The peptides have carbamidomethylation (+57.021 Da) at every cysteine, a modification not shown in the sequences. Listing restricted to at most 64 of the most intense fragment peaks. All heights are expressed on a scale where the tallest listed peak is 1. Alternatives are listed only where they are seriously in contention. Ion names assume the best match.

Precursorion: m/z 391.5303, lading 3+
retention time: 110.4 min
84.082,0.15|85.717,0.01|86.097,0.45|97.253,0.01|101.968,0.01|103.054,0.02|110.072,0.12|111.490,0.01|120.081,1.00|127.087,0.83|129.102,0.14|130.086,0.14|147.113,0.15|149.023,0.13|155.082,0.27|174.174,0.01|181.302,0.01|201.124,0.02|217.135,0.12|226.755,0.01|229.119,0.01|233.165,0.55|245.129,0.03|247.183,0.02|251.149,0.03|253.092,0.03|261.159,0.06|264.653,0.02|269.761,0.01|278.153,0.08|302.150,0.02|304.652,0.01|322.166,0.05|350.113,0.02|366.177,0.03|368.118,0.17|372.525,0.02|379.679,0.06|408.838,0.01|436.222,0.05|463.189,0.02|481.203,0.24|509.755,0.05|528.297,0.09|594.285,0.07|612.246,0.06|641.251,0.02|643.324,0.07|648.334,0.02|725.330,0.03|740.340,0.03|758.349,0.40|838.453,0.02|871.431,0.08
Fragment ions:
Imm-K-NH3	84.082
Imm-L/I	86.097
Imm-H	110.072
Imm-F	120.081
a2	127.087
y1-H2O	129.102
y1-NH3	130.086
y1	147.113
b2	155.082
int. ID-CO	201.124
int. PF-CO	217.135
int. ID	229.119
int. FI-CO	233.165
int. PF	245.129
int. HL	251.149
int. DH	253.092
int. FI	261.159
y4 2+	264.653
y2	278.153
b3	302.150
y5 2+	322.166
int. DHL	366.177
int. DDH	368.118
y9 3+	372.525
y6 2+	379.679
y7 2+	436.222
int. IDDH	481.203
y8 2+	509.755
y4	528.297
y5	643.324
int. PFIDDH	725.330
y6-H2O	740.340
y6	758.349
y7	871.431
Putative peptide: GPFIDDHLMK, probability 99%
Mods: none
Calculated monoisotopic mass: 1171.5696 Da
Mass error: -0.4 ppm
Precursor neutral mass: 1171.569 Da

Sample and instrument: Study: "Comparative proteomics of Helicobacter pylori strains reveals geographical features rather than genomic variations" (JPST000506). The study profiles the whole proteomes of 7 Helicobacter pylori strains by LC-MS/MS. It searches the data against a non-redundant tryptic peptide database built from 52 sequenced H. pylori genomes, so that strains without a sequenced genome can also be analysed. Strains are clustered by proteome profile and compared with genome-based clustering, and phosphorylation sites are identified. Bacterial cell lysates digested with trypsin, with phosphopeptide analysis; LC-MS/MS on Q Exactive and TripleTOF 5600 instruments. Conditions of this sample: organism: Helicobacter pylori. The peptides come from proteins digested with trypsin.